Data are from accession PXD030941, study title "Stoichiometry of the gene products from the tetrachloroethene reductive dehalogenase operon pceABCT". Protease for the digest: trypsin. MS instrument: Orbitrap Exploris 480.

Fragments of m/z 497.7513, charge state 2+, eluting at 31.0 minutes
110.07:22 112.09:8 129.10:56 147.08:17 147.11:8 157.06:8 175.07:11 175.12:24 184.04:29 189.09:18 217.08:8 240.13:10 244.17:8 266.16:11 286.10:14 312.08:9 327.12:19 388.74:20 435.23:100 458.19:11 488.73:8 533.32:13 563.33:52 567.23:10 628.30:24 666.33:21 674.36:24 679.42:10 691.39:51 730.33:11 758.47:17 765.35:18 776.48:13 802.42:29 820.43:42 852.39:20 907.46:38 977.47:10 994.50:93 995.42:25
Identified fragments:
175.12 → y1 +R
435.23 → y3 +PY
563.33 → y4 +K
691.39 → y5 +Q
820.43 → y6 +E
907.46 → y7 +S
175.07 → b2 +SS
674.36 → y5-NH3
802.42 → y6-H2O
157.06 → b2-H2O
286.10 → b3-H2O
147.08 → a2
994.50 → p
189.09 → SE-CO internal
217.08 → SE internal
112.09 → immonium R-NH3
Putative IDs:
* SSEQKPYR, very high, 99%
Mods: none
Elemental formula: C42H67N13O15
Monoisotopic mass: 993.4880 Da
Matched intensity: 57%
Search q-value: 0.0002